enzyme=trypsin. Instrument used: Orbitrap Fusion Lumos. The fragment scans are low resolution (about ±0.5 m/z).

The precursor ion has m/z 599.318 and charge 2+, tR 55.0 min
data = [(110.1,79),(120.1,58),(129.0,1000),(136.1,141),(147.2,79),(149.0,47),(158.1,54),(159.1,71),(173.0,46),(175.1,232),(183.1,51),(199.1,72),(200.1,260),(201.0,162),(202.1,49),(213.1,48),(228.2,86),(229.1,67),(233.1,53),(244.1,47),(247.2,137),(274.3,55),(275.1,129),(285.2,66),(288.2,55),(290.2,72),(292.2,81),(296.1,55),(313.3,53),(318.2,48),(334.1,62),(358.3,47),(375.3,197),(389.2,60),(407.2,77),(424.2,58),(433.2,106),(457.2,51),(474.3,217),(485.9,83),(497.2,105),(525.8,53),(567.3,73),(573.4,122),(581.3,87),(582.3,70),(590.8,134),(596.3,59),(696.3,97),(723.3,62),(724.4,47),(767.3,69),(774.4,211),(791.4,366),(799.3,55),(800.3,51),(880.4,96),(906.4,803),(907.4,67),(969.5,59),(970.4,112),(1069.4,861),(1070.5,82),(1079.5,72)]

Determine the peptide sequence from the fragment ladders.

With m/z 599.318 and charge 2+, the precursor has a neutral mass of 1196.621 Da.

y series | from C-terminus | start H2O + H+ (19.018):
y1 175.1: +156.1 = R
y2 288.2: +113.1 = L/I
y3 375.3: +87.1 = S
y4 474.3: +99.0 = V
y5 573.4: +99.1 = V
y? 791.4: +218.0 = a gap (could be A + F, or A + M(+15.99), or M + S, in either order)
y? 906.4: +115.0 = D
y? 1069.4: +163.0 = Y
From the final y ion to the whole peptide (MH+): 128.2 = K/Q

Beginning at a proton (1.007), read the b ions from the N-terminus:
b2 292.2: +291.2 = a gap (could be C(+57.02) + M, or K/Q + Y, in either order)
b3 407.2: +115.0 = D
b5 724.4: +317.2 = a gap (could be M + W, in either order)

What the steps support is (K/Q)YD[gap 218.0]VVSLR; they leave the rest open. Leu and Ile weigh the same, so both are written L.

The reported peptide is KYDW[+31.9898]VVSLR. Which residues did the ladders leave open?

218.0: W[+31.9898], 218.069 by calculation
The whole peptide comes to 1196.619 Da, against 1196.621 measured.

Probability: 90%
Assigned peaks: y1 +R at 175.1; y2 +L at 288.2; y3 +S at 375.3; y4 +V at 474.3; y5 +V at 573.4; y6 +W[+31.9898] at 791.4; y7 +D at 906.4; y8 +Y at 1069.4; b2 +KY at 292.2; b3 +D at 407.2; b5 +W[+31.9898]V at 724.4; y1-NH3 at 158.1; y4-NH3 at 457.2; y6-NH3 at 774.4; b2-H2O at 274.3; b2-NH3 at 275.1; b3-H2O at 389.2; a5 at 696.3; immonium Y at 136.1; y7 13C at 907.4; y8 13C at 1070.5